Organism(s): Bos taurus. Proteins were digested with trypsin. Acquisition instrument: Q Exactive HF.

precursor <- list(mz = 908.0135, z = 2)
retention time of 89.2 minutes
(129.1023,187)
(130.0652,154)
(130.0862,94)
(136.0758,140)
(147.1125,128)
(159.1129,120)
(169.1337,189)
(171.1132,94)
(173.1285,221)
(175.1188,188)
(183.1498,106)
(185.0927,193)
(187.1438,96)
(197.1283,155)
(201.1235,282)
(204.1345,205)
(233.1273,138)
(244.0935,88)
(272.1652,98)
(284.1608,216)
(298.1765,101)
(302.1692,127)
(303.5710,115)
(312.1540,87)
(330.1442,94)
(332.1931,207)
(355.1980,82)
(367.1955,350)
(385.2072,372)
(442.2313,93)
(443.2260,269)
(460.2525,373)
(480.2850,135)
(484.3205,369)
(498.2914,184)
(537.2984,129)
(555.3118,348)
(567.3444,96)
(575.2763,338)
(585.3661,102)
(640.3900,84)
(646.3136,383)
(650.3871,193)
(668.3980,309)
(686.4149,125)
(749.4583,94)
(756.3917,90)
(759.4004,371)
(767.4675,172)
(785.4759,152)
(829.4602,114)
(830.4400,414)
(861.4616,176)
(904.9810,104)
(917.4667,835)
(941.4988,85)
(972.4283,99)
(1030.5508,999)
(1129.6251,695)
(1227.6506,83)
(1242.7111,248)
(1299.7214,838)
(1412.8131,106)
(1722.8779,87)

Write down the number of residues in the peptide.
19 residues long.

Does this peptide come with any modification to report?
No.

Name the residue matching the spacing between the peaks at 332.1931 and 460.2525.
It works out to 128.0594, which fits glutamine (Q) (residue mass 128.0586).

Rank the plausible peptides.
1. SLTTLGLVISALADQGAGK (firm, 99%)

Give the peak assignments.
y1-H2O 129.1023; y1-NH3 130.0862; y1 147.1125; LG internal 171.1132; a2 173.1285; b2 201.1235; y2 204.1345; DQ internal 244.0935; b3-H2O 284.1608; b3 302.1692; y4 332.1931; b4-H2O 385.2072; y5-NH3 443.2260; y5 460.2525; b5-H2O 498.2914; b6-H2O 555.3118; y6 575.2763; y7 646.3136; b7-H2O 668.3980; b7 686.4149; y8 759.4004; b8-H2O 767.4675; b8 785.4759; y9 830.4400; y10 917.4667; y11 1030.5508; y12 1129.6251; y13 1242.7111; y14 1299.7214; y15 1412.8131